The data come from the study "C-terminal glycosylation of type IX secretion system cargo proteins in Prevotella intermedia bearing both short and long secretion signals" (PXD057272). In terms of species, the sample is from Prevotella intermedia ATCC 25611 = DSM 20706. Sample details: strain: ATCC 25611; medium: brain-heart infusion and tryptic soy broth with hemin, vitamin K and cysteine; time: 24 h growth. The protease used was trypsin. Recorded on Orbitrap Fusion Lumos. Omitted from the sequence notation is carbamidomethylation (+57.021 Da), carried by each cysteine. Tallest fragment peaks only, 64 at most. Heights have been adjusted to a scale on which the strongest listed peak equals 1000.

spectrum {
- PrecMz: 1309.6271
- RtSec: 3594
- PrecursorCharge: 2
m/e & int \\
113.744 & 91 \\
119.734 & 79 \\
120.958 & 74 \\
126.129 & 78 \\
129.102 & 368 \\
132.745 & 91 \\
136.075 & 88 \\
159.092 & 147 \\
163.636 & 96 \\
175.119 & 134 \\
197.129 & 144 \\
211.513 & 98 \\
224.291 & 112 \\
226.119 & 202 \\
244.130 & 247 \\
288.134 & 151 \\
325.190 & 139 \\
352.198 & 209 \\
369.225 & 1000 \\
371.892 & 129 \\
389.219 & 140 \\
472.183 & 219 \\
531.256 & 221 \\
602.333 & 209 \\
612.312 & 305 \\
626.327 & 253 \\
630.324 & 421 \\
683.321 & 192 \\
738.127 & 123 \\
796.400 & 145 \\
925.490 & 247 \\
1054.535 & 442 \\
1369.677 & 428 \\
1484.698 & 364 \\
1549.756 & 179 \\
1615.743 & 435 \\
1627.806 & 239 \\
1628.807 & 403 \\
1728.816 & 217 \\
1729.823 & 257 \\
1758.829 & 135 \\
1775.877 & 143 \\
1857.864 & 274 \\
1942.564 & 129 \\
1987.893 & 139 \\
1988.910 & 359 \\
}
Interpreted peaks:
m/z 175.119: y1 +R
m/z 369.225: y3 +PP
m/z 626.327: y5 +QE
m/z 925.490: y7 +WI
m/z 1054.535: y8 +E
m/z 1369.677: y11 +TVD
m/z 1484.698: y12 +D
m/z 1615.743: y13 +M
m/z 1728.816: y14 +L
m/z 1857.864: y15 +E
m/z 1988.910: y16 +M
m/z 288.134: b2 +WT
m/z 531.256: b4 +DK
m/z 630.324: b5 +V
m/z 352.198: y3-17
m/z 612.312: b5-18
m/z 602.333: a5
m/z 244.130: int DK
m/z 159.092: immonium W
m/z 1729.823: y14 iso1
Peptide matches:
1. WTDKVMELMDTVDEWIQEPPR - probable, 90%
Mods: none | Formula: C116H176N28O37S2 | Calculated monoisotopic mass: 2617.2193 Da | Mass error: +7.8 ppm | Bonds covered: 13 of 20 | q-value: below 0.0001 | Protein match: Elongation factor Tu (tuf, A0A2A6EK37) | Position in protein: 186-206 | Taxon: Prevotella intermedia